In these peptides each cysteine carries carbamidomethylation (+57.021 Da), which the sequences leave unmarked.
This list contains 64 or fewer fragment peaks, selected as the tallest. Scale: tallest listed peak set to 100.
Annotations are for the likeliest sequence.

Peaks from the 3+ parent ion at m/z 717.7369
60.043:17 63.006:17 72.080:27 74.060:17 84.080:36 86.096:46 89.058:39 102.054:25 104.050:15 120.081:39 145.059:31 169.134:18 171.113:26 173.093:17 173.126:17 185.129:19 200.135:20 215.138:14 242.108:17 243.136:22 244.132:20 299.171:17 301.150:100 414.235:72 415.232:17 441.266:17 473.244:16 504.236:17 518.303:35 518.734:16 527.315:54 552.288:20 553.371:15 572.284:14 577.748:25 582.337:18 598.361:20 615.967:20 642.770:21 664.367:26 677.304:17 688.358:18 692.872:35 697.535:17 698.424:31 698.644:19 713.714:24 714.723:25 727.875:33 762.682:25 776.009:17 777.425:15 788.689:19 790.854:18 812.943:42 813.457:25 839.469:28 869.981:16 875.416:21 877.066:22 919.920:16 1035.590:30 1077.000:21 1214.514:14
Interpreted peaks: 839.469 y7+, 1035.590 y9+ +PV, 518.303 y9++, 777.425 y15++, 812.943 y16++ +A, 145.059 b1+ +(carb)-T, 244.132 b2+ +V, 301.150 b3+ +G, 414.235 b4+ +L, 527.315 b5+ +L, 598.361 b6+ +A, 299.171 internal AVAG, 72.080 imm V, 74.060 imm T, 86.096 imm L/I, 102.054 imm E, 120.081 imm F
Possible identities: {"(carb)-TVGLLAVAGGSFPVTALEHLR": 0.40}

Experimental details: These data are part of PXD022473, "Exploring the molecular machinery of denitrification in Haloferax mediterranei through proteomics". Organism(s): Haloferax mediterranei ATCC 33500. Recorded for this sample: strain: R-4 (ATCC 33500); material: membrane fraction (detergent micelles); genotype: wild type; treatment: anaerobic with 50 mM nitrate (denitrifying); time: 6 days anaerobic incubation; medium: 20% salt water with 0.5% yeast extract; extract: Triton X-100 solubilised membrane proteins; method: reversed-phase peptide LC, positive ESI QTOF, Auto MS/MS. Digested with trypsin. Precursors were fragmented using CID.